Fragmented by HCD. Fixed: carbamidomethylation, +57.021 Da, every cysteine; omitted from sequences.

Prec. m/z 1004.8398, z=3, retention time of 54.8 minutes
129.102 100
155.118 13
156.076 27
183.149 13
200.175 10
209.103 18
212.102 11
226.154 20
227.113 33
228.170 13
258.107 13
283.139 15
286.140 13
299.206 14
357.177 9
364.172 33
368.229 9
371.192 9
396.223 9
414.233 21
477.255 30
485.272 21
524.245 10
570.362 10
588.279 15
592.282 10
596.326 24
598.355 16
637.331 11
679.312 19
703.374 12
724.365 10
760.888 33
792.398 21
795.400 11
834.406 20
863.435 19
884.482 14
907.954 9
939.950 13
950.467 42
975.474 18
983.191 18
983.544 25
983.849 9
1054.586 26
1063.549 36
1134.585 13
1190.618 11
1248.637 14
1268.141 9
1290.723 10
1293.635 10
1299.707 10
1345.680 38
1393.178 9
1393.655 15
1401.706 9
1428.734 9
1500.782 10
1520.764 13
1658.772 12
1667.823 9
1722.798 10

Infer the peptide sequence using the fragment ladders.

The 3+ precursor at m/z 1004.8398 corresponds to a neutral mass of 3011.498 Da.

y ladder, starting at 19.018 for water plus a proton, read from the C-terminus:
y1 156.076: +137.058 = H
y2 227.113: +71.037 = A
y3 364.172: +137.059 = H
y4 477.255: +113.083 = L/I
y5 592.282: +115.027 = D
y6 679.312: +87.030 = S
y7 792.398: +113.086 = L/I
y8 863.435: +71.037 = A
y9 950.467: +87.032 = S
y10 1063.549: +113.082 = L/I
y11 1134.585: +71.036 = A
y12 1248.637: +114.052 = N
y13 1345.680: +97.043 = P
End of the y ladder to MH+: 1666.82 = a stretch of undetermined residues

b ladder as read from the N-terminus, with a proton (1.007) as the base:
b2 228.170: +227.163 = a gap that may be K + V (this step gives no order)
b3 299.206: +71.036 = A
b4 414.233: +115.027 = D
b5 485.272: +71.039 = A
b6 598.355: +113.083 = L/I
b(n) 884.482: +286.127 = a stretch of undetermined residues
b(n) 983.544: +99.062 = V
b(n) 1054.586: +71.042 = A
b(n) 1290.723: +236.137 = a gap that may be H + V (this step gives no order)
b(n) 1520.764: +230.041 = tentatively D + D

From b 1520.764, y 1345.680 and the neutral mass: 147.07 = M(+15.99)

So far the sequence reads [227.163]ADAL[286.127]VA[236.137][230.041]M[Oxidation]PNALSALSDLHAH, with masses in place of the unread parts. L = Leu or Ile.

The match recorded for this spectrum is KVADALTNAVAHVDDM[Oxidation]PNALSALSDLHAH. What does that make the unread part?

Gap 227.163 -> KV (227.163)
Gap 286.127 -> TNA (286.128)
Gap 236.137 -> HV (236.127)
Gap 230.041 -> DD (230.054)
Peptide mass: 3011.477 Da (calculated).

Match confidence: secure, 99%
Ions assigned: 156.076 = y1 | 227.113 = y2 | 364.172 = y3 | 477.255 = y4 | 592.282 = y5 | 679.312 = y6 | 792.398 = y7 | 863.435 = y8 | 950.467 = y9 | 1063.549 = y10 | 1134.585 = y11 | 1248.637 = y12 | 1345.680 = y13 | 228.170 = b2 | 299.206 = b3 | 414.233 = b4 | 485.272 = b5 | 598.355 = b6 | 884.482 = b9 | 983.544 = b10 | 1054.586 = b11 | 596.326 = b12^2+ | 1290.723 = b13 | 703.374 = b14^2+ | 1520.764 = b15 | 760.888 = b15^2+ | 834.406 = b16^2+ | 939.950 = b18^2+ | 975.474 = b19^2+ | 209.103 = y2-H2O | 1658.772 = y16-CH4SO | 396.223 = b4-H2O | 200.175 = a2 | 570.362 = a6 | 212.102 = PN internal | 258.107 = ADA internal | 283.139 = PNA internal | 286.140 = VAD internal | 357.177 = VADA internal | 371.192 = ADAL internal